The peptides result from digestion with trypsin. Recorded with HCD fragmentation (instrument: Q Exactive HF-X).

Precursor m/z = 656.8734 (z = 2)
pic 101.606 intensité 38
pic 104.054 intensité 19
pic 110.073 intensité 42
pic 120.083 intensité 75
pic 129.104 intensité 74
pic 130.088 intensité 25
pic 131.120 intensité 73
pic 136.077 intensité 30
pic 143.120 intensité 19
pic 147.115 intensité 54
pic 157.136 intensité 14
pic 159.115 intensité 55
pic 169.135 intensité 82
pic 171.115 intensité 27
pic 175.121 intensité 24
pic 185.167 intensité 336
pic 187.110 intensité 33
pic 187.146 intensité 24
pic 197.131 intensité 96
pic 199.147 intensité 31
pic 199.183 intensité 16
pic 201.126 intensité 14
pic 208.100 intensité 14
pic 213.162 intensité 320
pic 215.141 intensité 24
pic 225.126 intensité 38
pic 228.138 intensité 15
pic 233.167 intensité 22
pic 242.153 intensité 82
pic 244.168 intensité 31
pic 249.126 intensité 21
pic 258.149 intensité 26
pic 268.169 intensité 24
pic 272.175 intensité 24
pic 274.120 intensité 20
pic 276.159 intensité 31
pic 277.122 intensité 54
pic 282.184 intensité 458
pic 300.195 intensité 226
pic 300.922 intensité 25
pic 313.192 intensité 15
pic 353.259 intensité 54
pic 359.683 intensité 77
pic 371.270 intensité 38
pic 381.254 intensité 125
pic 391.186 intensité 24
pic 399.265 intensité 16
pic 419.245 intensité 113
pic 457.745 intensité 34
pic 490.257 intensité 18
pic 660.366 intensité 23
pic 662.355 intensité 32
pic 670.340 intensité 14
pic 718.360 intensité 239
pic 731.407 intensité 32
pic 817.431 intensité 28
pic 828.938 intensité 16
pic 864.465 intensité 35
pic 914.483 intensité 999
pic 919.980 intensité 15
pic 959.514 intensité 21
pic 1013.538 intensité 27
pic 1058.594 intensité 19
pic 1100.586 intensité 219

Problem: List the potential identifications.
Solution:
  IVSVPVPSDFPR (prob. 0.99)

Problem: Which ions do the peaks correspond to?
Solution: 120.083 is imm(F) | 159.115 is internal VS-28 | 169.135 is internal VP-28 | 175.121 is y1 | 185.167 is a2 | 187.110 is internal VS | 197.131 is internal VP | 213.162 is b2 | 272.175 is y2 | 282.184 is b3-18 | 300.195 is b3 | 359.683 is y6^2 | 371.270 is a4 | 381.254 is b4-18 | 399.265 is b4 | 419.245 is y3 | 457.745 is y8^2 | 718.360 is y6 | 817.431 is y7 | 914.483 is y8 | 1100.586 is y10

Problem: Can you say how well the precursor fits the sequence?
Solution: The calculated m/z equals 656.8666; accordingly, the error equals +10.3 ppm.